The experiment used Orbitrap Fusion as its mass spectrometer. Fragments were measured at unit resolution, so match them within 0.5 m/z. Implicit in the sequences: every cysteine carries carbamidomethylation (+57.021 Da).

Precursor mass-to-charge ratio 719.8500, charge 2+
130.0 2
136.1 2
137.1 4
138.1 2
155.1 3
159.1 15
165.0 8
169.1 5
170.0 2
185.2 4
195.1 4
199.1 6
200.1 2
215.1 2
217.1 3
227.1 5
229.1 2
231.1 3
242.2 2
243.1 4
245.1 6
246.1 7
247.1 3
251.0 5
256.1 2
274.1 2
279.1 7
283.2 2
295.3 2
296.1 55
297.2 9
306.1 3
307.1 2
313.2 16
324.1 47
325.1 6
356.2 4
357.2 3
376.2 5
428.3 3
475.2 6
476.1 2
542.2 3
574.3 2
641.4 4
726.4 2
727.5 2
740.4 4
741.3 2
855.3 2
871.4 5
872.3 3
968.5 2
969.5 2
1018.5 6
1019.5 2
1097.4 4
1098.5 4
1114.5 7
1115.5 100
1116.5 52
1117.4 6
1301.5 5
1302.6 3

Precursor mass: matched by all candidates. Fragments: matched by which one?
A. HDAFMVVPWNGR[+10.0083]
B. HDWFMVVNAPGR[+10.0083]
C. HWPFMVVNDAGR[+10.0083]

Choose C, HWPFMVVNDAGR[+10.0083]. Looking at matched b and y ions, we get 8 for A, 3 for B and 12 for C.

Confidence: firm, 99%
What each peak is: 159.1 [immonium W], 185.2 [y1], 242.2 [y2], 296.1 [a2], 306.1 [b2-H2O], 313.2 [y3], 324.1 [b2], 428.3 [y4], 542.2 [y5], 641.4 [y6], 740.4 [y7], 741.3 [y7 isotope], 871.4 [y8], 872.3 [y8 isotope], 1018.5 [y9], 1019.5 [y9 isotope], 1097.4 [y10-H2O], 1115.5 [y10], 1116.5 [y10 isotope], 1301.5 [y11], 1302.6 [y11 isotope]